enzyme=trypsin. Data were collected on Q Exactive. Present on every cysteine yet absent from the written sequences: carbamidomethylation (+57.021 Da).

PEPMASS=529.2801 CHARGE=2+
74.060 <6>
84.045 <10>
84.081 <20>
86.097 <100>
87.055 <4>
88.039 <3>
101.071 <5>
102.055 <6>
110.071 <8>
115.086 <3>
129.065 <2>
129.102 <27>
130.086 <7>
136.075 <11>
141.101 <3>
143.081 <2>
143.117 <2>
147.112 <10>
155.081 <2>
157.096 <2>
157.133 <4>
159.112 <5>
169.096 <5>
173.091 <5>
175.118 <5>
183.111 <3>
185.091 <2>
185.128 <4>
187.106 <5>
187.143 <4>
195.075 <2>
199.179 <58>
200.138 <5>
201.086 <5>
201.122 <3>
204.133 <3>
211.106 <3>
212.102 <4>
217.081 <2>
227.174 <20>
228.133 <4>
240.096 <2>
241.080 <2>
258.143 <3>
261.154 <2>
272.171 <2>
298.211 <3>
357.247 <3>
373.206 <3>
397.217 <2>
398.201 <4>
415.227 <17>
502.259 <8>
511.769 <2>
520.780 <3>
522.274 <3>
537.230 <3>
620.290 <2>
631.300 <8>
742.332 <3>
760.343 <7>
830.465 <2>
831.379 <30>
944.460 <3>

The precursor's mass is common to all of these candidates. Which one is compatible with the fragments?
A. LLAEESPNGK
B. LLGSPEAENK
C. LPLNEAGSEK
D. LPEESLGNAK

Answer: A, LLAEESPNGK. Match counts for b and y ions: 10 for A, 5 for B, 3 for C and 2 for D.

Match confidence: 99%
Peaks accounted for:
84.045	immonium E-H2O
84.081	immonium K-NH3
86.097	immonium L/I
87.055	immonium N
102.055	immonium E
129.102	y(1)-H2O
130.086	y(1)-NH3
147.112	y(1)
157.096	int(SP-CO)
157.133	int(LA-CO)
173.091	int(AE-CO)
185.091	int(SP)
185.128	int(LA)
187.106	y(2)-NH3
199.179	a(2)
201.086	int(AE)
204.133	y(2)
212.102	int(PN)
217.081	int(ES)
227.174	b(2)
298.211	b(3)
397.217	y(4)-H2O
398.201	y(4)-NH3
415.227	y(4)
502.259	y(5)
631.300	y(6)
742.332	y(7)-H2O
760.343	y(7)
831.379	y(8)
944.460	y(9)